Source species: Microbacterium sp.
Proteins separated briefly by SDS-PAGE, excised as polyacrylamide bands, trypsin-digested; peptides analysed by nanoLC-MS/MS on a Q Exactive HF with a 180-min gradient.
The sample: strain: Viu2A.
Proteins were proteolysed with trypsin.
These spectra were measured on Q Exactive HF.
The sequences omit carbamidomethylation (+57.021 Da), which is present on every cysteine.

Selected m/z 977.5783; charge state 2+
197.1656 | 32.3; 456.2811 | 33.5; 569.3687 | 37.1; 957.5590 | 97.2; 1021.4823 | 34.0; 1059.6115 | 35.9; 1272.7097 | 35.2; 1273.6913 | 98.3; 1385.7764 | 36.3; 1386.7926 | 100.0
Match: KDVLLIDVTPLSLGIETK (confidence 60%)
Precursor neutral mass: 1953.142 Da
Annotation:
* 456.28 = b_4
* 569.37 = b_5
* 957.56 = y_9
* 1272.71 = y_12
* 1385.78 = y_13